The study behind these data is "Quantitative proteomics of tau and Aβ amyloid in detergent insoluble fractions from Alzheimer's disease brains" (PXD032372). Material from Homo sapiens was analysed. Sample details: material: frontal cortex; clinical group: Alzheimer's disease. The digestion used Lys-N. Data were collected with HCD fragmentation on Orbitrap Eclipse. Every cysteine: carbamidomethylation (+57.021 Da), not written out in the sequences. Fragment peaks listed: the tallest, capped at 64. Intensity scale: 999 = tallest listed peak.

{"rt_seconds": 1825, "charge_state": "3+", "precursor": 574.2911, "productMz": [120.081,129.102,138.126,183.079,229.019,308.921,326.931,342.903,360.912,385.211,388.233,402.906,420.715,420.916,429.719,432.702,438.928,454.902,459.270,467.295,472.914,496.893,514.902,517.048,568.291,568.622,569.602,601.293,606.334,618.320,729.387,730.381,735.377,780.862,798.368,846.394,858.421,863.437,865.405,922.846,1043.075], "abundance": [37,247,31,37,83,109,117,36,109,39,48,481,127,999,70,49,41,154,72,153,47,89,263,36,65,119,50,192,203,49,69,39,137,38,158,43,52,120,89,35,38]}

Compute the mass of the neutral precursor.
Take the m/z, subtract 1.00728, multiply what remains by 3, and you get 1719.851 Da.

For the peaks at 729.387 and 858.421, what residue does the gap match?
The distance between the peaks is 129.034, which fits the residue mass of glutamate (E), 129.043.

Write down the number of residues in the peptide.
Peptide length = 15 residues.

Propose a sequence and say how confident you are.
REVTDKEQEFAARAA
Certainty: firm, 99%
Lower-ranked matches: none

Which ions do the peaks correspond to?
388.233 -> y4; 459.270 -> y5; 606.334 -> y6; 735.377 -> y7; 863.437 -> y8; 601.293 -> b5; 729.387 -> b6; 858.421 -> b7; 429.719 -> b7++; 420.715 -> b7-H2O++; 568.291 -> prec-H2O+++; 568.622 -> prec-NH3+++; 120.081 -> Imm-F

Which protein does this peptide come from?
Band 4.1-like protein 3 (EPB41L3, Q9Y2J2), residues 60 to 74.